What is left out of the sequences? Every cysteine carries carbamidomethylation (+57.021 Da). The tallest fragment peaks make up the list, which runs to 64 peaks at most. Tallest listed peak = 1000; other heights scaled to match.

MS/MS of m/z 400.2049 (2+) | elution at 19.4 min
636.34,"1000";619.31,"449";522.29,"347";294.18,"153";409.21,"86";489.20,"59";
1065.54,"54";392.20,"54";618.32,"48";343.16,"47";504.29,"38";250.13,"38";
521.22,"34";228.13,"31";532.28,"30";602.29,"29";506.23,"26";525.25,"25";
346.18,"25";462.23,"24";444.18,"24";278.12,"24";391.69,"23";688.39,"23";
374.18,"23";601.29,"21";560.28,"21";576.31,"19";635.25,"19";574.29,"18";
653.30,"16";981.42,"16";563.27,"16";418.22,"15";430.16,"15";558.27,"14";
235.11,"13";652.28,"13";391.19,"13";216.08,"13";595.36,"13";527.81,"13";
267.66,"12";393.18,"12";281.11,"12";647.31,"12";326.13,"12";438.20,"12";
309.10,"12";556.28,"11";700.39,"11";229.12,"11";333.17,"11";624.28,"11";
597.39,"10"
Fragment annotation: 294.18 (y2 +FK), 409.21 (y3 +D), 522.29 (y4 +L), 636.34 (y6 +GG), 391.19 (b4), 506.23 (b5 +D), 653.30 (b6 +F), 504.29 (y4-H2O), 619.31 (y6-NH3), 391.69 (p-NH3++), 229.12 (internal LD), 343.16 (internal GGLD)
Sequence: YGGLDFK (95%)
PTMs: none
Chemical formula: C38H54N8O11
Monoisotopic mass: 798.3912 Da
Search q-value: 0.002
Neutral mass: 798.395 Da
Termini: one end was not made by the enzyme

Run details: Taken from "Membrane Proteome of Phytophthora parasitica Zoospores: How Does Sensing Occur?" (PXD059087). The biological material was derived from Phytophthora nicotianae. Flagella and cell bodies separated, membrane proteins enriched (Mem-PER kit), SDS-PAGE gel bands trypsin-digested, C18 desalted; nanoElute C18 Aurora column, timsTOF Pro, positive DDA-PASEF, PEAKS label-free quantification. Recorded for this sample: material: zoospore flagella membrane fraction; time: zoospore stage; medium: V8 liquid medium, then 2% water agar for 7 days, zoospores released in water; extract: membrane-enriched (Mem-PER), SDS-PAGE gel band in-gel tryptic digest. Peptides were produced with trypsin as the protease. Source instrument: timsTOF Pro.